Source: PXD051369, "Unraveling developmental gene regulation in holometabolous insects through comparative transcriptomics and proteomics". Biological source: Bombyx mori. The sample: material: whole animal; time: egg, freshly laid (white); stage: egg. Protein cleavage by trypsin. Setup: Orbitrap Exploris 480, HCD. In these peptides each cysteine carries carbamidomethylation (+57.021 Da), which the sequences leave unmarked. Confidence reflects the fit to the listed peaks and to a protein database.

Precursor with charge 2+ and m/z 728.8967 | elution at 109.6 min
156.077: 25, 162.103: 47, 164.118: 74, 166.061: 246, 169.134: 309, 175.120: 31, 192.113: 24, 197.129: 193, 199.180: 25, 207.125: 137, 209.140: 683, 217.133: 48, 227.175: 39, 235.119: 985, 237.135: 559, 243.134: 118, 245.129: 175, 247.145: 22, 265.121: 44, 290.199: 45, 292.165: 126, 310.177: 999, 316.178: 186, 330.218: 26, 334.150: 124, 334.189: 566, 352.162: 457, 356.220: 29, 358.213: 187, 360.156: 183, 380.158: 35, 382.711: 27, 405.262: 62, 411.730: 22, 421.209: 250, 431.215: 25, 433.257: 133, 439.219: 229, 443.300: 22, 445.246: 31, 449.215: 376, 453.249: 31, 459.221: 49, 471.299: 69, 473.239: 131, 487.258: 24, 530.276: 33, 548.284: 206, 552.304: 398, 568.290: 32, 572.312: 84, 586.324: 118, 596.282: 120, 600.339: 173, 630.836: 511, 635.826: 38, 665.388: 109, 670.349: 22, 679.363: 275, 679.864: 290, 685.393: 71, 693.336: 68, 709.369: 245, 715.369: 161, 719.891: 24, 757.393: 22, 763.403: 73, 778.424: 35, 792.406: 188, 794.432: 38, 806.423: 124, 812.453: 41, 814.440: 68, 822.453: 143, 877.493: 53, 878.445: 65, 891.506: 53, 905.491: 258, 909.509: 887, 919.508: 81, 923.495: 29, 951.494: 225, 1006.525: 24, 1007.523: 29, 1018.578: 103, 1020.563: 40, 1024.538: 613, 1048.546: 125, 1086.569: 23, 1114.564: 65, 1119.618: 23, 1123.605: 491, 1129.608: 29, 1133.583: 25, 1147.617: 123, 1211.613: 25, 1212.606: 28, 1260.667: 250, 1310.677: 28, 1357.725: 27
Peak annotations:
310.177 → y2 +YK
439.219 → y3 +E
552.304 → y4 +L
665.388 → y5 +I
812.453 → y6 +F
909.509 → y7 +P
1024.538 → y8 +D
1123.605 → y9 +V
1260.667 → y10 +H
630.836 → y10++
1357.725 → y11 +P
679.363 → y11++
197.129 → b2 +VP
334.189 → b3 +H
433.257 → b4 +V
548.284 → b5 +D
792.406 → b7 +PF
905.491 → b8 +I
453.249 → b8++
1018.578 → b9 +L
1147.617 → b10 +E
1310.677 → b11 +Y
292.165 → y2-H2O
421.209 → y3-H2O
891.506 → y7-H2O
1006.525 → y8-H2O
316.178 → b3-H2O
530.276 → b5-H2O
1129.608 → b10-H2O
169.134 → a2
405.262 → a4
877.493 → a8
1119.618 → a10
719.891 → p-H2O++
199.180 → int(IL-CO)
207.125 → int(PH-CO)
209.140 → int(HV-CO)
217.133 → int(PF-CO)
227.175 → int(IL)
235.119 → int(PH)
237.135 → int(HV)
243.134 → int(LE)
245.129 → int(PF)
352.162 → int(HVD)
356.220 → int(ILE)
358.213 → int(PFI)
360.156 → int(DPF)
449.215 → int(PHVD)
471.299 → int(PFIL)
473.239 → int(DPFI)
600.339 → int(PFILE)
693.336 → int(PHVDPF)
763.403 → int(PFILEY)
679.864 → y11++ 13C
1007.523 → y8-H2O 13C
Rank 1: VPHVDPFILEYK
Estimated confidence: almost certain, 99%
Molecular formula: C71H105N15O18
Error: +1.8 ppm
Share of listed intensity explained: 81%
Bond coverage: 11 of 11
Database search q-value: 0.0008
Peptide ends: one end was not made by the enzyme
Order not shown by the fragments: none